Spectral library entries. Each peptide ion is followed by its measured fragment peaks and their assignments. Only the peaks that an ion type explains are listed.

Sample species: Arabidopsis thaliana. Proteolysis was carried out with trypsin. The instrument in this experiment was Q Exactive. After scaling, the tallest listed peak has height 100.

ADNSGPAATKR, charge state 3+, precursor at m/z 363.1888
158.093, 15 y1-17
159.077, 22 a2
175.120, 100 y1
187.072, 17 b2
322.200, 30 y6(2+)
350.712, 15 y7(2+)
394.225, 12 y8(2+)
404.263, 13 y3
448.219, 9 b10-18(2+)
475.304, 24 y4
500.248, 4 y10-17(2+)
546.341, 25 y5
643.392, 33 y6
700.412, 21 y7
787.444, 5 y8
ID confidence: confident

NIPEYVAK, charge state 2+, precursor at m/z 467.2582
129.103, 9 y1-18
130.087, 8 y1-17
136.077, 4 Imm-Y
143.119, 11 int. VA-28
147.114, 9 y1
171.114, 5 int. VA
199.109, 6 int. PE-28
200.141, 100 a2
218.151, 10 y2
227.104, 24 int. PE
228.136, 8 b2
235.145, 2 int. YV-28
263.142, 2 int. YV
293.116, 1 int. EY
297.195, 5 a3
317.219, 7 y3
353.695, 16 y6(2+)
390.168, 37 int. PEY
480.285, 14 y4
489.237, 15 int. PEYV
560.272, 6 int. PEYVA
609.330, 7 y5
706.381, 51 y6
ID confidence: confident

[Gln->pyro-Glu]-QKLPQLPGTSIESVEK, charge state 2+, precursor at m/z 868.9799
129.103, 12 y1-18
147.114, 7 y1
198.125, 3 int. PQ-28
201.125, 3 int. SI
226.120, 36 int. PQ
240.134, 10 b2
258.146, 6 y2-18
276.157, 3 y2
335.209, 5 b3-18
339.204, 27 int. LPQ
353.220, 18 b3
452.290, 3 int. LPQL
462.257, 7 y4
578.334, 18 b5
591.303, 2 y5
663.421, 12 a6
691.416, 24 b6
692.876, 12 y13(2+)
749.407, 6 y14(2+)
791.425, 2 y7
949.487, 3 y9
1046.542, 100 y10
1159.630, 19 y11
1270.644, 2 y12-17
1384.740, 10 y13
ID confidence: confident

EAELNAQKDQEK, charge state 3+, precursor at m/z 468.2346
129.103, 94 y1-18
130.087, 50 y1-17
147.114, 66 y1
158.093, 29 int. NA-28
173.093, 53 a2
183.078, 100 b2-18
186.088, 21 int. NA
200.104, 8 int. AQ
201.088, 21 b2
215.141, 41 int. EL-28
225.124, 21 int. EL-18
228.135, 21 int. LN
243.136, 7 int. EL
258.146, 27 y2-18
276.157, 11 y2
299.172, 10 int. LNA
312.120, 33 b3-18
314.148, 8 int. NAQ
379.198, 28 y6-18(2+)
379.691, 32 y6-17(2+)
386.206, 19 y3-18
387.191, 31 y3-17
404.216, 25 y3
423.721, 56 y7(2+)
472.230, 47 y8-17(2+)
480.744, 87 y8(2+)
519.244, 68 y4
528.772, 11 y9-17(2+)
537.286, 60 y9(2+)
592.803, 49 y10-18(2+)
601.806, 29 y10(2+)
647.339, 81 y5
757.381, 7 y6-18
758.367, 35 y6-17
775.403, 36 y6
846.436, 58 y7
960.485, 34 y8
ID confidence: confident

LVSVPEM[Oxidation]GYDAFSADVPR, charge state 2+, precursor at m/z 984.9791
120.082, 72 Imm-F
136.077, 55 Imm-Y
159.113, 37 int. VS-28
175.120, 68 y1
185.166, 59 a2
187.109, 38 int. VS
199.109, 31 int. PE-28
213.161, 71 b2
227.104, 34 int. PE
272.174, 42 y2
282.183, 100 b3-18
300.194, 55 b3
371.240, 52 y3
374.142, 13 int. PEM[Oxidation]
381.250, 12 b4-18
644.338, 27 y6
753.854, 25 y14-64(2+)
785.847, 66 y14(2+)
791.403, 25 y7
862.454, 46 y8
977.480, 40 y9
1197.569, 53 y11
1280.594, 23 y12-64
1394.648, 14 b13-18
1506.701, 89 y14-64
1570.699, 88 y14
ID confidence: confident

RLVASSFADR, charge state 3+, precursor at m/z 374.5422
120.082, 100 Imm-F
158.093, 8 y1-17
175.120, 40 y1
258.147, 3 int. VAS
270.194, 9 b2
273.120, 3 y2-17
290.148, 6 y2
334.142, 13 int. FAD
341.269, 7 a3
343.175, 2 y3-18
361.185, 32 y3
369.263, 15 b3
412.305, 10 a4
440.301, 12 b4
508.256, 17 y4
509.325, 9 b5-18
595.284, 7 y5
614.364, 8 b6
ID confidence: confident